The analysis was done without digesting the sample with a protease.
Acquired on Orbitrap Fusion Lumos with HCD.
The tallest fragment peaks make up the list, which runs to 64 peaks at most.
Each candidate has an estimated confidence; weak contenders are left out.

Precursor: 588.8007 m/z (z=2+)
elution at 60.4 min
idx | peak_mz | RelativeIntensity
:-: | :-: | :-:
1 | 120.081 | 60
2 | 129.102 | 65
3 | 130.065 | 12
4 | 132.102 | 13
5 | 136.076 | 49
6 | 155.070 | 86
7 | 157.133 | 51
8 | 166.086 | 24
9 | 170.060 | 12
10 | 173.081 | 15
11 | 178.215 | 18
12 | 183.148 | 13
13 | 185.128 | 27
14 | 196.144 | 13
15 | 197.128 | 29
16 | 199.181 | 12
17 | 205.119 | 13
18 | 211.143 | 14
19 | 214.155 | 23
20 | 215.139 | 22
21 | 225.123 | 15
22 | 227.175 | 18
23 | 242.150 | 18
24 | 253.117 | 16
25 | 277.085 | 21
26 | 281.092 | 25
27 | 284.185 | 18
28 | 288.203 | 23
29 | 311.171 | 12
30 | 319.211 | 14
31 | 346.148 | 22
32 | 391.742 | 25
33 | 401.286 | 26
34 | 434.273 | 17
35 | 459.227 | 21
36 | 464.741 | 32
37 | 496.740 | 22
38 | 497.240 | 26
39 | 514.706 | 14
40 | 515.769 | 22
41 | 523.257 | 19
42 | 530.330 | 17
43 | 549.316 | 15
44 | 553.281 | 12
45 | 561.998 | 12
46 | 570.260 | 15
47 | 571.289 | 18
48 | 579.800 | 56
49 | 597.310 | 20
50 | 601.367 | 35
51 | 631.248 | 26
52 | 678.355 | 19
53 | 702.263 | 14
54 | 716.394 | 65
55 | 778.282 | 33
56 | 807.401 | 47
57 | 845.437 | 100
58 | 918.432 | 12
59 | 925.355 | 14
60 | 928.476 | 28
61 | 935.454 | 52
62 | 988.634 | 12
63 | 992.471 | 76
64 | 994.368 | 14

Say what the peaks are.
132.102 -> y1; 288.203 -> y2; 401.286 -> y3; 530.330 -> y4; 601.367 -> y5; 716.394 -> y6; 845.437 -> y7; 992.471 -> y8; 496.740 -> y8 2+; 553.281 -> y9 2+; 185.128 -> b2; 523.257 -> b9 2+; 928.476 -> y8-CH4SO; 464.741 -> y8-CH4SO 2+; 157.133 -> a2; 579.800 -> parent-H2O 2+; 497.240 -> y8 2+ 13C

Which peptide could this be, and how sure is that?
ALM[+15.9949]EDAEIRL [99%]